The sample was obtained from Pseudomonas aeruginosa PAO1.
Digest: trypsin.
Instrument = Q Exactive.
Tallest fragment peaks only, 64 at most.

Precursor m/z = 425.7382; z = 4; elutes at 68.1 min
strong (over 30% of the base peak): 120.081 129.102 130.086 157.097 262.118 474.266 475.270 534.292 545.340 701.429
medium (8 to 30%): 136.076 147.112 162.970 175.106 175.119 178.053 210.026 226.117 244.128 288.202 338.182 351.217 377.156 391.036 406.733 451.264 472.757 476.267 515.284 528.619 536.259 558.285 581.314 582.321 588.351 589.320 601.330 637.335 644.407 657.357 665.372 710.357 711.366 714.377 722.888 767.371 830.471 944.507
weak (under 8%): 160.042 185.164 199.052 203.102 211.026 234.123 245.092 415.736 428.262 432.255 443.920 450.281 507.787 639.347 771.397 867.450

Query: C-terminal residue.
Lysine, symbol K.

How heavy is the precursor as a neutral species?
First m/z − 1.00728, then × 4: 1698.924 Da.

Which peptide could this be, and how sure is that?
VGVDKGTVNEGVLREK, 0.99

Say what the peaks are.
129.102	a_2
130.086	y_1-NH3
147.112	y_1
157.097	b_2
244.128	internal DK
351.217	y_6^2+
406.733	y_7-H2O^2+
415.736	y_7^2+
432.255	y_3
443.920	y_12^3+
472.757	y_8^2+
515.284	y_14^3+
534.292	y_15^3+
545.340	y_4
601.330	y_11^2+
639.347	b_7-H2O
644.407	y_5
657.357	b_7
665.372	y_12^2+
701.429	y_6
714.377	y_13-NH3^2+
722.888	y_13^2+
830.471	y_7
944.507	y_8

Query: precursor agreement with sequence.
Theory gives m/z 425.7389; the error is then -1.6 ppm.

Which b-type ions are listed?
b2 and b7.

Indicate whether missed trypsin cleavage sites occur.
Yes, 2; the enzyme did not cut after K5 and R14.